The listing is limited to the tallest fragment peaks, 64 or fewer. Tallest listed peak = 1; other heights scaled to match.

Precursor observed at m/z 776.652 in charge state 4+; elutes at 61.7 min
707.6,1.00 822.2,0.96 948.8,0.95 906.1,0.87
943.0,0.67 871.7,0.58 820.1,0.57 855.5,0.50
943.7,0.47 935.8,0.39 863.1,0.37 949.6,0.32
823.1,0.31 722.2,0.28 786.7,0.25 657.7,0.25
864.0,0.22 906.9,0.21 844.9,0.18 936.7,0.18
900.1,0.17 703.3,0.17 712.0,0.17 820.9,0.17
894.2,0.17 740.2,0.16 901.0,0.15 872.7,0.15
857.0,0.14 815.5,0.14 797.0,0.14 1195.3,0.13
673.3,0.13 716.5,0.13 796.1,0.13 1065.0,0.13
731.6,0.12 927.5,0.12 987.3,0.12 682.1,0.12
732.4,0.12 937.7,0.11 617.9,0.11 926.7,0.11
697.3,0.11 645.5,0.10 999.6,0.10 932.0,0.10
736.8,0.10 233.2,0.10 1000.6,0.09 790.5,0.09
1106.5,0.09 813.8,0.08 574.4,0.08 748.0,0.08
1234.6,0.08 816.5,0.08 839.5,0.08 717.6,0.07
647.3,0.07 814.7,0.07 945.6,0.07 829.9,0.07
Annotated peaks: a2 233.2 | y5 574.4 | b10^2 617.9 | y6 645.5 | b5 647.3 | y13^2 657.7 | b11^2 682.1 | b18^3 697.3 | y7 716.5 | y7 isotope 717.6 | y14^2 722.2 | b12^2 731.6 | y15^2 786.7 | b21^3 797.0 | y8 815.5 | y8 isotope 816.5 | y23^3 820.1 | y16^2 822.2 | y24^3 863.1 | y17^2 871.7 | y25^3 906.1 | y18-18^2 926.7 | y18^2 935.8 | y26^3 948.8 | y19^2 999.6 | y20^2 1065.0 | b9 1106.5 | b10 1234.6
Proposed peptides: {"FLQEEAEKMKQVAEEAARLSVAAQEAAR": "99%"}
Modified residues: none | Monoisotopic mass: 3102.5768 Da | Order not shown by the fragments: F1-L2, A6-K8, A16-R18, L19-S20, Q24-R28

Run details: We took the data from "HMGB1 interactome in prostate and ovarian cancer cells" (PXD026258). Sample: Homo sapiens. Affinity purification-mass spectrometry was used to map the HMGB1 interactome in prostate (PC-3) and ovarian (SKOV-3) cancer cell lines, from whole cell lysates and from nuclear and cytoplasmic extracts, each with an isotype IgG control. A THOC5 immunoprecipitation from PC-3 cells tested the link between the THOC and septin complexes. Experimental condition: material: cancer cells. Protein digestion was performed with trypsin. Fragmentation was carried out by CID, with LTQ Orbitrap Velos as the instrument. MS2 resolution: low (0.5 m/z tolerance).